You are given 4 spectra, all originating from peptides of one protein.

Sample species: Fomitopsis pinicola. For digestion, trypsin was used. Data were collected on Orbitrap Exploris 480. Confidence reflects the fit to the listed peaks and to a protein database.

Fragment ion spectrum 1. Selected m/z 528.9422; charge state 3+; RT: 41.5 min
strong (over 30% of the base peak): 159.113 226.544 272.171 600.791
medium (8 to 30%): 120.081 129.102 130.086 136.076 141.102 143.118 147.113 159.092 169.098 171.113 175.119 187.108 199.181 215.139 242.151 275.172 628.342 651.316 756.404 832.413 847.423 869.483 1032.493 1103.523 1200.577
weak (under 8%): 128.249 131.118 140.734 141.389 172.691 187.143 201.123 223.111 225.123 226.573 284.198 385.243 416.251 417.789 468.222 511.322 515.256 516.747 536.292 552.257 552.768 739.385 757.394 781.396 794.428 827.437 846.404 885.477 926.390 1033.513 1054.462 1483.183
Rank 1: LGLTPAWNERGDGAK (confidence 99%)
Fragment matches:
- 129.102: y1-H2O
- 130.086: y1-NH3
- 143.118: a2
- 147.113: y1
- 159.092: Imm-W
- 171.113: b2
- 201.123: y2-NH3
- 275.172: y3
- 284.198: b3
- 385.243: b4
- 516.747: y9++
- 552.257: y10++
- 600.791: y11++
- 651.316: y12++
- 846.404: y8
- 1032.493: y9
- 1103.523: y10
- 1200.577: y11
Likely also present: SVLQLQDPR/2 at m/z 528.30, with y1 175.119, b2 187.108, y2 272.171, y4 515.256, y5 628.342, y6 756.404, y7 869.483

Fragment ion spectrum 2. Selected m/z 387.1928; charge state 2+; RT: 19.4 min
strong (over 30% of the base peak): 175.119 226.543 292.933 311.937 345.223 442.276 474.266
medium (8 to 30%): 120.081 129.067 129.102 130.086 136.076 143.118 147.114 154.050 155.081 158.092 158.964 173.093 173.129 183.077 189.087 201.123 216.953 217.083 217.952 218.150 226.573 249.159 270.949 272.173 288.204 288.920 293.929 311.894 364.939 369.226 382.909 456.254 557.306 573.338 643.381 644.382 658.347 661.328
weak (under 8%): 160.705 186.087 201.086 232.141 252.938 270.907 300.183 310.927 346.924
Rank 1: SEDPLGR (confidence 95%)
Fragment matches:
- 158.092: y1-NH3
- 175.119: y1
- 189.087: a2
- 217.083: b2
- 232.141: y2
- 345.223: y3
- 442.276: y4
- 557.306: y5

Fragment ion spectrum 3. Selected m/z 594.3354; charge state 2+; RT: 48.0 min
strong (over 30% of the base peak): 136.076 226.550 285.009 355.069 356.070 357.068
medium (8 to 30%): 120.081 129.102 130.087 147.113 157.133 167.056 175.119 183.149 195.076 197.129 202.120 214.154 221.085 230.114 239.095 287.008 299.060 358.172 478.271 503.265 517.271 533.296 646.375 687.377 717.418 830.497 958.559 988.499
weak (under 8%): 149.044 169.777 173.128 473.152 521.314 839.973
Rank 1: TQQLALSLADK (confidence 99%)
Fragment matches:
- 129.102: y1-H2O
- 130.087: y1-NH3
- 147.113: y1
- 202.120: a2
- 230.114: b2
- 358.172: b3
- 533.296: y5
- 646.375: y6
- 717.418: y7
- 830.497: y8
- 958.559: y9

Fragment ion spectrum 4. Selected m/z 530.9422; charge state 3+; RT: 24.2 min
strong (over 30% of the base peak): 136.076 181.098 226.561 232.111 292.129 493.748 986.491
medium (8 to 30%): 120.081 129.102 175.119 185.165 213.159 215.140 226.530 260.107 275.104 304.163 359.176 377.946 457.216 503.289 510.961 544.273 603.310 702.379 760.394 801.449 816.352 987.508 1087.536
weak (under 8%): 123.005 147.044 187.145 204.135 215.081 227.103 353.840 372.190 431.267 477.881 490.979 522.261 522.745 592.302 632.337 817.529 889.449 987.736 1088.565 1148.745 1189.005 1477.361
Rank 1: YQVLTPEQEKAER (confidence 99%)
Fragment matches:
- 136.076: Imm-Y
- 175.119: y1
- 185.165: VL-CO internal
- 187.145: LT-CO internal
- 213.159: VL internal
- 215.140: LT internal
- 227.103: PE internal
- 275.104: b2-NH3
- 292.129: b2
- 304.163: y2
- 372.190: y6-NH3++
- 493.748: y8++
- 503.289: y4
- 544.273: y9++
- 592.302: y10-NH3++
- 632.337: y5
- 702.379: b6
- 760.394: y6
- 986.491: y8
- 1087.536: y9

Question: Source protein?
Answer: Eukaryotic translation initiation factor 3 subunit C (NIP1, S8FND6, Fomitopsis schrenkii).

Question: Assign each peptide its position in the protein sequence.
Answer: SEDPLGR (411-417), YQVLTPEQEKAER (568-580), TQQLALSLADK (762-772), LGLTPAWNERGDGAK (788-802).

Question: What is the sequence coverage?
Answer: 5% (46 of 852 residues).